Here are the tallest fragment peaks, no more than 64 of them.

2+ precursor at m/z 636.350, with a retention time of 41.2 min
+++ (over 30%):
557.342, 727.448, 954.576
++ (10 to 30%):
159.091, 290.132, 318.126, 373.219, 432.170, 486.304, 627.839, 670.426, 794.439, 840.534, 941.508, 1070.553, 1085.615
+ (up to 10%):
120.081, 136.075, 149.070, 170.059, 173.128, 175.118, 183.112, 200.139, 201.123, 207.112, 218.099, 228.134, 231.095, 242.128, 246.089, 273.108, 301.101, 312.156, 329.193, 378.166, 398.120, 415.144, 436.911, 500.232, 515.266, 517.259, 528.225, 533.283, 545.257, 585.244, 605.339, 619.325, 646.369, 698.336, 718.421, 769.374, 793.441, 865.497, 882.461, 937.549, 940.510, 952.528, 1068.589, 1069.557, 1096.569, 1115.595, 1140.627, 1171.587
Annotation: 954.576 -> y9 | 727.448 -> y7 | 557.342 -> y5 | 840.534 -> y8 | 290.132 -> a2 | 1085.615 -> y10 | 373.219 -> y3 | 432.170 -> b3 | 627.839 -> p-NH3^2 | 159.091 -> imm. W | 670.426 -> y6 | 318.126 -> b2 | 486.304 -> y4 | 415.144 -> b3-NH3 | 545.257 -> b4 | 698.336 -> b6-NH3 | 517.259 -> a4 | 937.549 -> y9-NH3 | 585.244 -> b5-NH3 | 528.225 -> b4-NH3 | 175.118 -> y1 | 1068.589 -> y10-NH3 | 769.374 -> b7-NH3 | 228.134 -> internal-NL | 200.139 -> internal-NL-CO | 882.461 -> b8-NH3 | 246.089 -> internal-MN
Proposed peptides:
#1 WMNLGLALPTR | confident, 99%
Mods: none
Monoisotopic mass: 1270.6856 Da
Bonds covered: 9 of 10
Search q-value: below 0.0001
Taxon: Ferrimicrobium acidiphilum
Residues whose order the peaks leave open: P9-T10
Probably mixed in: VTEFFIGFGPR, charge 2, m/z 635.34; its peaks: 201.123 -> b2 | 329.193 -> y3 | 533.283 -> y5 | 646.369 -> y6 | 793.441 -> y7 | 940.510 -> y8

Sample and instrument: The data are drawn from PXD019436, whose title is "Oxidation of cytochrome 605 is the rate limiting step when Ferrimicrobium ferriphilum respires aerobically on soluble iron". Species of origin: Ferrimicrobium acidiphilum DSM 19497. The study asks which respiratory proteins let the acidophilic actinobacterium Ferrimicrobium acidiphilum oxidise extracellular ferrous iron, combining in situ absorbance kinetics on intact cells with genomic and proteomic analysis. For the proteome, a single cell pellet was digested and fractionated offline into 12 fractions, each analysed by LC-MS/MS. Protease used: trypsin. These are HCD spectra acquired on Orbitrap Fusion.